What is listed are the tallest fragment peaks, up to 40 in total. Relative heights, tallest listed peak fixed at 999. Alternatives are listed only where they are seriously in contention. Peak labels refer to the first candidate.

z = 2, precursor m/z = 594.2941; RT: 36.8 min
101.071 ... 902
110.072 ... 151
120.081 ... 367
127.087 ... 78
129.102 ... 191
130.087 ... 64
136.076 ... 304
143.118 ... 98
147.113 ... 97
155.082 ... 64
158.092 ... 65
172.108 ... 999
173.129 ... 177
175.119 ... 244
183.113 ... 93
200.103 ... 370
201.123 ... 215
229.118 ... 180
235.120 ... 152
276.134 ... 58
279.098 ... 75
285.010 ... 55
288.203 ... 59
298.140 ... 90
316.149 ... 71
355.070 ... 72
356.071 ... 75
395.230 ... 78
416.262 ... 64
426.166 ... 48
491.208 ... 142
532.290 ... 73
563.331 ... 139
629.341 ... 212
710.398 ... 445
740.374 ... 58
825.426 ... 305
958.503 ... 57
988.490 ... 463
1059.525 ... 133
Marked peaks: 101.07 a_1 | 120.08 immonium F | 136.08 immonium Y | 158.09 y_1-NH3 | 172.11 a_2 | 175.12 y_1 | 200.10 b_2 | 276.13 internal-FQ | 279.10 internal-YD | 288.20 y_2 | 416.26 y_3 | 426.17 internal-YDF | 563.33 y_4 | 710.40 y_5 | 825.43 y_6 | 988.49 y_7 | 1059.53 y_8
Peptide call: [Carbamidomethyl]-AAYDFFQLR (80%)
Measured neutral mass: 1186.574 Da

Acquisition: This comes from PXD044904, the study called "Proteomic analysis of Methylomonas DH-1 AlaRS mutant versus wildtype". Sample source (organism): Methylomonas sp. The study asks why a single-point mutation (L219M) in alanyl-tRNA synthetase raises lactate tolerance in the methanotroph Methylomonas sp. DH-1. Whole-cell proteomes of strains carrying wild-type AlaRS or AlaRS L219M were compared under normal growth and lactate stress. Peptides were generated by digestion with trypsin. The measurements used Q Exactive Plus as the mass spectrometer and HCD for fragmentation.